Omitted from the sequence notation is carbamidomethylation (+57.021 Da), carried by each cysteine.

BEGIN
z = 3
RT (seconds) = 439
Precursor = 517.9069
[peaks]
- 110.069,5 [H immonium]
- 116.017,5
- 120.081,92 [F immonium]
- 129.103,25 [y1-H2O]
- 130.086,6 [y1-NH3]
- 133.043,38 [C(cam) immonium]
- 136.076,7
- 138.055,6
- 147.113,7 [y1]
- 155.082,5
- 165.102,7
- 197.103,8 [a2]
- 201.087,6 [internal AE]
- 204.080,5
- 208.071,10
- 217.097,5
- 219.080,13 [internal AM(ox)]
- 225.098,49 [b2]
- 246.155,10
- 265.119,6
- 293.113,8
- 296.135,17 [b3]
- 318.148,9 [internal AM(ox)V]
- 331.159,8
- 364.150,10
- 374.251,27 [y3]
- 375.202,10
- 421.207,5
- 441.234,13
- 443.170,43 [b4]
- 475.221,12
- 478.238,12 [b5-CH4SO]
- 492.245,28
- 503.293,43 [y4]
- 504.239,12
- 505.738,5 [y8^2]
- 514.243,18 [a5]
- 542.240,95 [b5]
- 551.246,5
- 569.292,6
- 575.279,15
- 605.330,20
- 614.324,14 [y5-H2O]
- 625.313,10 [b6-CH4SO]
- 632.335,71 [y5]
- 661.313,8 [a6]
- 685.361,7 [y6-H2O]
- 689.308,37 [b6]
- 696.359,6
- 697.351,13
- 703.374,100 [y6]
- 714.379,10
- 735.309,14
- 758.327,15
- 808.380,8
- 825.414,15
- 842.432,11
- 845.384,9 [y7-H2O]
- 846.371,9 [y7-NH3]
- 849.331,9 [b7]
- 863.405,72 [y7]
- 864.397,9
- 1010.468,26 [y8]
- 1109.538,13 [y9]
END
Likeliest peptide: SHAM(ox)VFCAEEARK
Confidence: confident
Could also be: nothing close
Elemental formula: C64H102N20O21S2
Bond coverage: 10 of 12
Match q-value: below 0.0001
Species: Sordaria macrospora
Measured neutral mass: 1550.699 Da
Order not shown by the fragments: S1-H2, A11-R12

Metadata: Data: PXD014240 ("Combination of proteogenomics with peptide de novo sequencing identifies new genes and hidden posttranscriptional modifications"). In terms of species, the sample is from Sordaria macrospora. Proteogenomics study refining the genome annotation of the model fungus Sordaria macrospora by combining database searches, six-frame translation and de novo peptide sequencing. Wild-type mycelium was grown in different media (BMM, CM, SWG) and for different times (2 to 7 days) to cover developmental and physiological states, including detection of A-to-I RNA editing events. Sample conditions: strain: R19027 (wild type); genotype: wild type; genome: PRJNA391581; material: mycelium; time: 7 days; medium: BMM liquid medium; method: trypsin digestion, pH 8. The digestion used trypsin.